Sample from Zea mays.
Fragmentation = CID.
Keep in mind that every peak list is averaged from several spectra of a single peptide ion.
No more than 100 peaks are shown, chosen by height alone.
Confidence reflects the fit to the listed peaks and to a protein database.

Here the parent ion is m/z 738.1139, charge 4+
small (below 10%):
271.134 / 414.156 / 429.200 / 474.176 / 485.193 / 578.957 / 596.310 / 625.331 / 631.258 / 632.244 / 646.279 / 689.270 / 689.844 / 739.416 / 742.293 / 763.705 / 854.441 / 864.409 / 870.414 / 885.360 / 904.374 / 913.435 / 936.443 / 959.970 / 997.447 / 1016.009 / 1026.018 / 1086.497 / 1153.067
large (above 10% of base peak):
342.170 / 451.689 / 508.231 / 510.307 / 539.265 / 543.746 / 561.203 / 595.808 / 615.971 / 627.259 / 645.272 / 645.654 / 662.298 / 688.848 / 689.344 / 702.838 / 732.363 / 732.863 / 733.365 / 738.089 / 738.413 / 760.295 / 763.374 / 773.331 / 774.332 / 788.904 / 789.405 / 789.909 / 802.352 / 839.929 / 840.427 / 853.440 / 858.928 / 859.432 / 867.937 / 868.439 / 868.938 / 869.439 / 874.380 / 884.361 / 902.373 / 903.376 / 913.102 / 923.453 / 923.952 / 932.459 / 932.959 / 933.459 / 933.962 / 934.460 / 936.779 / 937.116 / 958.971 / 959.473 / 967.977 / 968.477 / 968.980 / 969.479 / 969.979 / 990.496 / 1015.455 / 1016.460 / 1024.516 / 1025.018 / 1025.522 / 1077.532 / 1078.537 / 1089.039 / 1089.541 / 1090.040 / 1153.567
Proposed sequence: AAAGASSEQELAEGTLSWLSHDLDHVVR, probability 99%
Modifications: none | Elemental formula: C126H197N37O45 | Order not shown by the fragments: A3-G4, S7-E8, G14-T15, D22-L23, H25-R28
Matched peaks:
| m/z | ion |
|---|---|
| 968.477 | y17²⁺ iso1 |
| 867.937 | y15²⁺ |
| 967.977 | y17²⁺ |
| 932.959 | y16²⁺ iso1 |
| 868.439 | y15²⁺ iso1 |
| 902.373 | b10 |
| 932.459 | y16²⁺ |
| 968.980 | y17²⁺ iso2 |
| 732.363 | y12²⁺ |
| 868.938 | y15²⁺ iso2 |
| 1025.018 | y18²⁺ iso1 |
| 933.459 | y16²⁺ iso2 |
| 732.863 | y12²⁺ iso1 |
| 903.376 | b10 iso1 |
| 1024.516 | y18²⁺ |
| 788.904 | y13²⁺ |
| 1025.522 | y18²⁺ iso2 |
| 773.331 | b9 |
| 969.479 | y17²⁺ iso3 |
| 789.405 | y13²⁺ iso1 |
| 1089.541 | y19²⁺ iso1 |
| 510.307 | y4 |
| 688.848 | y11²⁺ |
| 1089.039 | y19²⁺ |
| 1015.455 | b11 |
| 689.344 | y11²⁺ iso1 |
| 733.365 | y12²⁺ iso2 |
| 1077.532 | y9 |
| 595.808 | y10²⁺ |
| 869.439 | y15²⁺ iso3 |
| 342.170 | b5 |
| 936.779 | y26³⁺ iso1 |
| 789.909 | y13²⁺ iso2 |
| 923.453 | y16-H2O²⁺ |
| 923.952 | y16-H2O²⁺ iso1 |
| 853.440 | y7 |
| 874.380 | a10 |
| 645.272 | b8 |
| 959.473 | y17-H2O²⁺ iso1 |
| 933.962 | y16²⁺ iso3 |
| 958.971 | y17-H2O²⁺ |
| 884.361 | b10-H2O |
| 1090.040 | y19²⁺ iso2 |
| 1078.537 | y9 iso1 |
| 627.259 | b8-H2O |
| 774.332 | b9 iso1 |
| 859.432 | y15-H2O²⁺ iso1 |
| 645.654 | y17³⁺ |
| 539.265 | y9²⁺ |
| 1016.460 | b11 iso1 |
| 1153.567 | y20²⁺ iso1 |
| 858.928 | y15-H2O²⁺ |
| 990.496 | y8 |
| 937.116 | y26³⁺ iso2 |
| 904.374 | b10 iso2 |
| 429.200 | b6 |
| 1026.018 | y18²⁺ iso3 |
| 959.970 | y17-H2O²⁺ iso2 |
| 596.310 | y10²⁺ iso1 |
| 578.957 | y15³⁺ |
| 271.134 | b4 |
| 1086.497 | b12 |
| 1016.009 | y18-NH3²⁺ |
| 885.360 | b10-H2O iso1 |
| 936.443 | y26³⁺ |
| 689.844 | y11²⁺ iso2 |
| 854.441 | y7 iso1 |
| 1153.067 | y20²⁺ |
| 474.176 | SEQE internal |
| 646.279 | b8 iso1 |
| 625.331 | y5 |
| 997.447 | b11-H2O |